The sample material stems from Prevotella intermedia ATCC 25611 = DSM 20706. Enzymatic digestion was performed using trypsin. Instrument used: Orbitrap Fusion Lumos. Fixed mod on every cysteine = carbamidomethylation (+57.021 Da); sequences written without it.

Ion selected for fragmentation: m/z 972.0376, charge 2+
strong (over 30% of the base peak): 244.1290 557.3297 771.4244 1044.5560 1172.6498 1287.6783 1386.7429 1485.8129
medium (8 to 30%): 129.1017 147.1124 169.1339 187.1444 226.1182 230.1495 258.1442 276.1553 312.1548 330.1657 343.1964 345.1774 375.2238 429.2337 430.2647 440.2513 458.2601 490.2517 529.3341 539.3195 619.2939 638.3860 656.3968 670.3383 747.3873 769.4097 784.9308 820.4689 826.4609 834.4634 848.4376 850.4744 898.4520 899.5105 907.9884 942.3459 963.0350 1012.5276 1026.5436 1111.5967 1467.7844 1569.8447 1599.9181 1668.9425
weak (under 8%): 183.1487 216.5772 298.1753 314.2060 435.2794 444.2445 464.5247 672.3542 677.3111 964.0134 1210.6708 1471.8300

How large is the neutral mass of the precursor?
It is 1942.061 Da, since (m/z − 1.00728) × 2 gives that value.

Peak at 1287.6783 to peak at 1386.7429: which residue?
Measured gap 99.0646 versus residue mass 99.0684: a match to valine (V).

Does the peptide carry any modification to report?
The answer is no.

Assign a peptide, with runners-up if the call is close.
KDTIVVDKPVTKEDVEK
Conf.: 99%

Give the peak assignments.
ion	m/z
y1-18	129.1017
y1	147.1124
b2-18	226.1182
internal TK	230.1495
b2	244.1290
y2-18	258.1442
y2	276.1553
internal PVT	298.1753
internal DTI-18	312.1548
internal TIV	314.2060
internal DTI	330.1657
internal VDK	343.1964
b3	345.1774
y3	375.2238
internal DTIV	429.2337
a4	430.2647
b4-18	440.2513
b4	458.2601
y4	490.2517
a5	529.3341
b5-18	539.3195
b5	557.3297
y5	619.2939
b6-18	638.3860
b6	656.3968
internal PVTKED	670.3383
y6	747.3873
b7	771.4244
b14^2+	784.9308
b15^2+	834.4634
y7	848.4376
y15^2+	850.4744
b8	899.5105
y16^2+	907.9884
precursor-18^2+	963.0350
y9-18	1026.5436
y9	1044.5560
y10	1172.6498
y11	1287.6783
y12	1386.7429
y13	1485.8129

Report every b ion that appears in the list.
b2, b3, b4, b5, b6, b7, b8, b14 and b15.

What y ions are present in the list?
y1, y2, y3, y4, y5, y6, y7, y9, y10, y11, y12, y13, y15 and y16.

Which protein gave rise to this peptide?
NADH-quinone oxidoreductase subunit B (nuoB, A0A0H5BMP9), residues 249 to 265.

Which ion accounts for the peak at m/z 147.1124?
The ion observed at m/z 147.1124 is y1. It represents the last residue (K), charge 1+.